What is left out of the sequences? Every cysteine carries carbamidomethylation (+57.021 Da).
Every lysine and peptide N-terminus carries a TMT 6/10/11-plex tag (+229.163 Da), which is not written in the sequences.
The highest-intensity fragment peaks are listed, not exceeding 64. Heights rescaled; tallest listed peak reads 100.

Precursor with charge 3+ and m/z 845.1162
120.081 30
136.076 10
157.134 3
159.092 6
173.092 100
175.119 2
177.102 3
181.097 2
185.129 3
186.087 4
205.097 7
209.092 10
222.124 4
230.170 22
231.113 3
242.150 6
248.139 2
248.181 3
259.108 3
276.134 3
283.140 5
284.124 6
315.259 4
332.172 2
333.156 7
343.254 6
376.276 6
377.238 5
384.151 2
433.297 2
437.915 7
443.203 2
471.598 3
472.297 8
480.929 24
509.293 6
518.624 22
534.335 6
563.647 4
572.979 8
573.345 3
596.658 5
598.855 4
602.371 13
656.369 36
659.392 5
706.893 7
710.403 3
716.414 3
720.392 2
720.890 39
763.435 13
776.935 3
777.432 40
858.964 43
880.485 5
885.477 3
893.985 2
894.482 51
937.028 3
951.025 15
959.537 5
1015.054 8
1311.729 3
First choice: IETHKEDELYALQFGQPG
Posterior probability: 99%
Could also be: nothing close
Formula: C109[13C]8H179N25[15N]2O35
Monoisotopic mass: 2532.3266 Da
Backbone bonds with an ion: 14 of 17
Protein: Ferredoxin-2 (petF2, P08451)
Protein positions: 88-105
Measured neutral mass: 2532.327 Da
Matched peaks:
* 173.092 = y2
* 343.254 = b1
* 472.297 = b2
* 573.345 = b3
* 710.403 = b4
* 534.335 = b5 2+
* 598.855 = b6 2+
* 1311.729 = b7
* 656.369 = b7 2+
* 720.890 = b8 2+
* 777.432 = b9 2+
* 858.964 = b10 2+
* 894.482 = b11 2+
* 951.025 = b12 2+
* 1015.054 = b13 2+
* 283.140 = y3-H2O
* 284.124 = y3-NH3
* 885.477 = b11-H2O 2+
* 315.259 = a1
* 157.134 = int AL-CO
* 177.102 = int FG-CO
* 185.129 = int AL
* 186.087 = int GQ
* 205.097 = int FG
* 242.150 = int LQ
* 248.139 = int QF-CO
* 276.134 = int QF
* 333.156 = int QFG
* 120.081 = immonium F
* 136.076 = immonium Y
* 230.170 = cleaved tag

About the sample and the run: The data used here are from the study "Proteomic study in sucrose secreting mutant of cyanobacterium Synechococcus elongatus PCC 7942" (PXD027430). The sample comes from Synechococcus elongatus PCC 7942 = FACHB-805. Sample details: strain: PCC 7942. For digestion, trypsin was used. What were the spectra measured on? Q Exactive HF.